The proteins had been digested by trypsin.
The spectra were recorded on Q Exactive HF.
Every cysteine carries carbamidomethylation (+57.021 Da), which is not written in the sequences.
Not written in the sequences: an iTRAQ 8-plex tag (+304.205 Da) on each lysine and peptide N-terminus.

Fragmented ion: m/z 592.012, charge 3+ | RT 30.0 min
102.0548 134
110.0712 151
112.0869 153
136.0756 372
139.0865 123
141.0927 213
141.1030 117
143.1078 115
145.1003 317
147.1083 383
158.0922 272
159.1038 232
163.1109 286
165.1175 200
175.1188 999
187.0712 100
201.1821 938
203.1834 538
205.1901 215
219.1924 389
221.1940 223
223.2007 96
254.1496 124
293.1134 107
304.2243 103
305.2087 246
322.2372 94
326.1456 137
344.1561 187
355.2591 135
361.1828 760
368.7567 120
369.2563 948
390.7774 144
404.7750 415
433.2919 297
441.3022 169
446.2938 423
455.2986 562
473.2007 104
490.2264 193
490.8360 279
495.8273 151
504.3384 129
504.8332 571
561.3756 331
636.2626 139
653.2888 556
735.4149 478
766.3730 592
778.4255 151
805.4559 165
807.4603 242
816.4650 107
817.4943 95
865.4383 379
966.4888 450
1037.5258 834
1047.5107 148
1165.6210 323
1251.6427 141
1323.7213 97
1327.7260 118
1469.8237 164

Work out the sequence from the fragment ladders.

Precursor m/z 592.012, charge 3+, neutral mass 1773.014 Da.

y series, reading in from the C-terminus, initial value water plus a proton (19.018):
y1 175.1188: +156.1010 = R
y? 361.1828: +186.0640 = possibly W, or A + D, or E + G
y? 490.2264: +129.0436 = E
y? 653.2888: +163.0624 = Y
y? 766.3730: +113.0842 = L/I
y? 865.4383: +99.0653 = V
y? 966.4888: +101.0505 = T
y? 1037.5258: +71.0370 = A
From the last y ion to the intact peptide (MH+): 736.50 = K(+304.21) with the terminal +304.21

Partial sequence: KATVLYE{186.0640}R. I and L are not distinguished.

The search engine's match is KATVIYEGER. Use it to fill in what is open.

GE weighs 186.064, for the gap of 186.0640.
Peptide mass: 1773.025 Da (calculated).

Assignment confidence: near certain
Fragment assignments:
* 175.12 = y_1
* 369.26 = b_1²⁺
* 1037.53 = y_9
* 361.18 = y_3
* 766.37 = y_6
* 504.83 = b_4²⁺
* 455.30 = b_3²⁺
* 653.29 = y_5
* 966.49 = y_8
* 446.29 = b_3-H2O²⁺
* 404.78 = b_2²⁺
* 865.44 = y_7
* 136.08 = immonium Y
* 561.38 = b_5²⁺
* 158.09 = y_1-NH3
* 490.23 = y_4
* 344.16 = y_3-NH3
* 112.09 = immonium R-NH3
* 495.83 = b_4-H2O²⁺
* 636.26 = y_5-NH3
* 102.05 = immonium E
* 293.11 = int YE
* 473.20 = y_4-NH3
* 187.07 = int EG